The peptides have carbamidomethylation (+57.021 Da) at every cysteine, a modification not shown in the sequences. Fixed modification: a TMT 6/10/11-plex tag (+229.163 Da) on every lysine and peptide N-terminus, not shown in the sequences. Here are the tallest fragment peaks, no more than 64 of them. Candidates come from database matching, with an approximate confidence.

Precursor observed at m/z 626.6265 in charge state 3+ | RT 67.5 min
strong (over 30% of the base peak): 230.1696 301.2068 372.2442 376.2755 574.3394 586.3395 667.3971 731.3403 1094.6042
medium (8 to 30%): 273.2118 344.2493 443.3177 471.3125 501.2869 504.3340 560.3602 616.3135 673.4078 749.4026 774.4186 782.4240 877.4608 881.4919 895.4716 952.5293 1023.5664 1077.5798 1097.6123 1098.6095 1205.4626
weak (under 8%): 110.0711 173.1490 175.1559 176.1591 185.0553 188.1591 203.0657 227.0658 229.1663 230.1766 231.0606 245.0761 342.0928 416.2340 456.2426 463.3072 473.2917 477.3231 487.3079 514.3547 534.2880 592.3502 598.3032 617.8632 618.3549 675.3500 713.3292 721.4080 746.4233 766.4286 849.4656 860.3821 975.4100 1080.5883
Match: AAEDDEDDDVD(-18.01)TK (confidence 85%)
Modified residues: dehydration on D11
Theoretical neutral mass: 1876.8580 Da
Mass error: -0.2 ppm
Intensity explained: 43%
Cleavages seen: 11 of 12
Neutral mass: 1876.858 Da
Peak identities: [(230.1696, "tag ion"), (372.2442, "b2"), (301.2068, "b1"), (574.3394, "y3"), (731.3403, "b5"), (376.2755, "y1"), (616.3135, "b4"), (273.2118, "a1"), (501.2869, "b3"), (344.2493, "a2"), (673.4078, "y4"), (1205.4626, "b9"), (860.3821, "b6"), (477.3231, "y2"), (975.4100, "b7"), (473.2917, "a3"), (713.3292, "b5-H2O"), (598.3032, "b4-H2O")]

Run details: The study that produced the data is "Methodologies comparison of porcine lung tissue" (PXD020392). Taxonomy: Sus scrofa domesticus. Proteins were proteolysed with trypsin. Data were collected with HCD fragmentation on Orbitrap Fusion Lumos.